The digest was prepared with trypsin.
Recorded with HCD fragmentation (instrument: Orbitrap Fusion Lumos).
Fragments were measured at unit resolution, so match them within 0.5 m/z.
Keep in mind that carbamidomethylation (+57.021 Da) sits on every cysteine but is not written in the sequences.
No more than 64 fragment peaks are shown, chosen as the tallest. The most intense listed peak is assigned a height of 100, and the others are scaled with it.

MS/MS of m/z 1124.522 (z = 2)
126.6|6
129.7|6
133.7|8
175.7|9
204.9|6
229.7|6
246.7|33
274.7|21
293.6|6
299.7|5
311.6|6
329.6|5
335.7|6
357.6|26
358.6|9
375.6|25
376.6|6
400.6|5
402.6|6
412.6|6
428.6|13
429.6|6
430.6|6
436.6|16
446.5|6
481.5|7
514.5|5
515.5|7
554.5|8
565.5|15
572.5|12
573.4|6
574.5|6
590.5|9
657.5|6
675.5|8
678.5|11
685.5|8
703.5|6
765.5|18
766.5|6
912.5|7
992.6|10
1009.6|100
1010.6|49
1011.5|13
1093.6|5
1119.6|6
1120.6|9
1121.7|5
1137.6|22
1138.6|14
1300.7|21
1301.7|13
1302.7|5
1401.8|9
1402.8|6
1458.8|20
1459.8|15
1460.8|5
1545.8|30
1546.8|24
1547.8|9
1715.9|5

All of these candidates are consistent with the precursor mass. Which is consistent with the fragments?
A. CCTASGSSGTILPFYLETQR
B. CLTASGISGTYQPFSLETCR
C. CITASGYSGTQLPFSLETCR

The answer is B. b and y ions with a match: 1 for A, 16 for B and 10 for C.

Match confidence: near certain, 99%
Fragment matches:
446.5	b4
565.5	y4
572.5	b6-H2O
573.4	b6-H2O iso1
590.5	b6
675.5	a7
678.5	y5
685.5	b7-H2O
703.5	b7
765.5	y6
766.5	y6 iso1
912.5	y7
992.6	y8-NH3
1009.6	y8
1010.6	y8 iso1
1093.6	b11-H2O
1119.6	y9-H2O
1120.6	y9-NH3
1121.7	y9-NH3 iso1
1137.6	y9
1138.6	y9 iso1
1300.7	y10
1301.7	y10 iso1
1401.8	y11
1402.8	y11 iso1
1458.8	y12
1459.8	y12 iso1
1545.8	y13
1546.8	y13 iso1
1715.9	y15